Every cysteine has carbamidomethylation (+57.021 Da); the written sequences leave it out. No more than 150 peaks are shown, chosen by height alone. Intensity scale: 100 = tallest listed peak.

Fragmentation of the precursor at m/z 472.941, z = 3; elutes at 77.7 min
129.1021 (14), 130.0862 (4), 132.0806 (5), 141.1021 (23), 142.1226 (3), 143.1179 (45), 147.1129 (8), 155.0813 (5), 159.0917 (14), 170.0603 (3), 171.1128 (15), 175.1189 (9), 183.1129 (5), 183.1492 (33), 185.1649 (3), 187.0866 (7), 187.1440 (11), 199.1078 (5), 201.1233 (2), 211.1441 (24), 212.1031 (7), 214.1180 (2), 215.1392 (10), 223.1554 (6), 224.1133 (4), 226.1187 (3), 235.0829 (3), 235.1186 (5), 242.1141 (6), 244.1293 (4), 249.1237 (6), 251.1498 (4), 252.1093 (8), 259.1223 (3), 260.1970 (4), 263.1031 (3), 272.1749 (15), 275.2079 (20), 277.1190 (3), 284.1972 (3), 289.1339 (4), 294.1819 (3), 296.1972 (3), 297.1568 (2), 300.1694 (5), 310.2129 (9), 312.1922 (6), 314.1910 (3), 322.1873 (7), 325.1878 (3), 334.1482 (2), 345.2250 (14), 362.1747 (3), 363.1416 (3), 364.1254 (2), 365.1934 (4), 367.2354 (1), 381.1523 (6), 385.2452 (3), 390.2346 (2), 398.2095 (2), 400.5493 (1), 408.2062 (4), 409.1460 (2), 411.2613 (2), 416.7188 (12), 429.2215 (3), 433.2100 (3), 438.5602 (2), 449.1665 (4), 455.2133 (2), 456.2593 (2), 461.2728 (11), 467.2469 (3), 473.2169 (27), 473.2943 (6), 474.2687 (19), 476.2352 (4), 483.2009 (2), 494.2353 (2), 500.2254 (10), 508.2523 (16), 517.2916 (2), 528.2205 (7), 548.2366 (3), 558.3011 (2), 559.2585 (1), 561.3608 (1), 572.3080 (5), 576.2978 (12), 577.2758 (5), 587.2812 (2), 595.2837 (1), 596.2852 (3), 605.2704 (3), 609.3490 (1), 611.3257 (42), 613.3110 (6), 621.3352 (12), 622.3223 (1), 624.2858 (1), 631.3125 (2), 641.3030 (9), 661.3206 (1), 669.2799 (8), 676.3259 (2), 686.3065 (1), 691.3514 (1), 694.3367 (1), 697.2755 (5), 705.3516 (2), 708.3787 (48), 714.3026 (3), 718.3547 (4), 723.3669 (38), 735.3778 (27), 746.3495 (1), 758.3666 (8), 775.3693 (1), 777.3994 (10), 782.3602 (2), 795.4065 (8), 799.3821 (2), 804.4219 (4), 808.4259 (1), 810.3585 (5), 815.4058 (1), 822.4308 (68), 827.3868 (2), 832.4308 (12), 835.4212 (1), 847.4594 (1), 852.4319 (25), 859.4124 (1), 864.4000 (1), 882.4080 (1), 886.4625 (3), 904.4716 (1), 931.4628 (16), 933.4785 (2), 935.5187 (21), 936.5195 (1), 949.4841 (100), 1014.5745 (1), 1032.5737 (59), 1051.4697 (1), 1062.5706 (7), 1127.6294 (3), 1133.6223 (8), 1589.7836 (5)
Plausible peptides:
- GLITPIVFDADKK | 0.99
PTMs: none | Elemental formula: C66H109N15O19 | Matched intensity: 30% | Backbone bonds with an ion: 11 of 12 | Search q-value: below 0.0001 | Order not shown by the fragments: G1-L2
Assigned peaks: {"129.1021": "y1-H2O", "130.0862": "y1-NH3", "143.1179": "a2", "147.1129": "y1", "171.1128": "b2", "275.2079": "y2", "284.1972": "b3", "294.1819": "ITP-H2O internal", "310.2129": "PIV internal", "312.1922": "ITP internal", "367.2354": "b4-H2O", "385.2452": "b4", "390.2346": "y3", "411.2613": "TPIV internal", "433.2100": "VFDA internal", "449.1665": "FDAD internal", "461.2728": "y4", "572.3080": "PIVFD internal", "576.2978": "y5", "705.3516": "y6-H2O", "723.3669": "y6", "804.4219": "y7-H2O", "822.4308": "y7", "935.5187": "y8", "936.5195": "y8 isotope", "1032.5737": "y9", "1133.6223": "y10"}
Looks chimeric with: LWFENHLPGSPHEGLR, 4+, precursor 472.99. Ions: y1 175.1189, b2 300.1694, y3 345.2250, y4 474.2687, y5 611.3257, y6 708.3787, y7 795.4065, b6 827.3868, y8 852.4319, y9 949.4841, y10 1062.5706, y14 1589.7836

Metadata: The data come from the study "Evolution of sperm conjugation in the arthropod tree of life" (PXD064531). Conditions of this sample: organism: Cuerna striata; material: spermatostyles (pooled from several males); extract: SDS-PAGE gel slice, in-gel tryptic digest; fraction: gel slice 2. Cleavage enzyme: trypsin. Tandem mass spectra were obtained on Orbitrap Fusion Lumos.